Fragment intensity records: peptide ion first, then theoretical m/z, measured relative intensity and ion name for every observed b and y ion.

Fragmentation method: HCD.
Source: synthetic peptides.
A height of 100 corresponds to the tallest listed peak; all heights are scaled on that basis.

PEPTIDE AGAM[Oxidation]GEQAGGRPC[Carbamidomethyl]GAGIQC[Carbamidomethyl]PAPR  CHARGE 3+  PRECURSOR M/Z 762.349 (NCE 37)
129.066	21	b2
172.108	5	y3++
175.119	6	y1
200.103	40	b3
272.172	8	y2
347.138	9	b4
440.262	17	y4
600.292	8	y5
642.303	12	y12++
728.351	9	y6
748.864	9	y14++
777.375	60	y15++
812.893	67	y16++
876.923	76	y17++
898.456	11	y8
941.444	18	y18++
969.955	100	y19++
1283.598	30	y12

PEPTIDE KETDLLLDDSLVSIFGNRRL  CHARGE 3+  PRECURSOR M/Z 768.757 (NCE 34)
132.102	2	y1
258.145	27	b2
288.203	6	y2
308.188	1	y5++
359.193	12	b3
381.722	2	y6++
438.264	3	y7++
444.304	1	y3
474.219	23	b4
481.780	4	y8++
531.314	4	y9++
587.304	12	b5
587.856	3	y10++
615.369	2	y5
631.372	100	y11++
688.886	74	y12++
700.388	11	b6
746.399	56	y13++
762.437	3	y6
802.941	78	y14++
813.472	4	b7
859.483	70	y15++
875.521	1	y7
916.025	51	y16++
928.499	2	b8
962.553	3	y8
973.539	26	y17++
1024.063	78	y18++
1043.526	2	b9
1061.621	2	y9
1088.584	39	y19++
1130.558	2	b10
1243.642	2	b11

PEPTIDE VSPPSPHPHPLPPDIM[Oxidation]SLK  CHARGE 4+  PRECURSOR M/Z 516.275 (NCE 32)
147.113	9	y1
187.108	34	b2
260.197	4	y2
347.229	5	y3
361.691	33	y6++
410.218	15	y7++
458.744	100	y8++
468.738	1	b9++
494.264	9	y4
517.264	25	b10++
563.812	1	y10++
565.298	1	b6
573.806	3	b11++
593.647	1	y16+++
607.348	11	y5
625.998	11	y17+++
680.868	2	y12++
722.375	12	y6
797.924	4	y14++
819.428	39	y7
889.967	17	y16++
916.481	48	y8
1126.618	10	y10

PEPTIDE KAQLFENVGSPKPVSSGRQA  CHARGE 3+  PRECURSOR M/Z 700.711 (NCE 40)
200.139	10	b2
218.114	4	y2
328.198	5	b3
431.236	7	y4
518.268	6	y5
605.300	29	y6
704.369	14	y7
717.393	4	b6
801.421	100	y8
831.436	8	b7
929.516	5	y9
930.504	5	b8
1026.569	21	y10
1113.601	4	y11
1170.623	14	y12
1171.611	6	b11

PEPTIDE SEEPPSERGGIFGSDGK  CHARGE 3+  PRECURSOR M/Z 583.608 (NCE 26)
147.113	1	y1
204.134	4	y2
217.082	39	b2
305.645	2	y6++
319.161	1	y3
346.124	13	b3
406.193	1	y4
463.215	3	y5
497.259	1	y10++
561.781	1	y11++
605.297	4	y12++
610.283	4	y6
653.823	21	y13++
702.349	100	y14++
723.367	1	y7
766.871	32	y15++
831.392	1	y16++
837.410	1	y9

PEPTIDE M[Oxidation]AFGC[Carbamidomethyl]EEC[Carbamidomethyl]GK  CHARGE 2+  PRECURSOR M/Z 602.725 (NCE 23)
147.113	3	y1
204.134	11	y2
219.080	64	b2
364.165	16	y3
366.148	47	b3
391.644	4	y6++
423.170	4	b4
493.208	10	y4
493.689	23	y8++
529.208	2	y9++
583.200	4	b5
622.250	16	y5
712.243	4	b6
782.281	16	y6
839.302	100	y7
841.286	4	b7
986.371	96	y8
1001.316	4	b8
1057.408	12	y9

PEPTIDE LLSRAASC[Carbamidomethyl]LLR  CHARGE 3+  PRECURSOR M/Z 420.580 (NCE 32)
175.119	17	y1
227.175	7	b2
271.176	3	b5++
288.203	6	y2
401.287	6	y3
470.309	1	b4
473.766	3	y8++
517.282	100	y9++
561.318	5	y4
573.824	87	y10++
612.383	1	b6
648.350	7	y5
699.415	1	b7
719.387	5	y6
790.424	12	y7
859.445	6	b8
972.530	2	b9

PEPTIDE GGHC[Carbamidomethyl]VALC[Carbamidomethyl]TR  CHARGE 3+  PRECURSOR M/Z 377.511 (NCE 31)
115.050	1	b2
175.119	23	y1
218.602	3	y3++
252.109	14	b3
275.144	2	y4++
276.167	22	y2
291.626	1	b6++
412.140	18	b4
436.197	100	y3
511.208	16	b5
549.281	62	y4
582.245	22	b6
620.318	13	y5
695.329	1	b7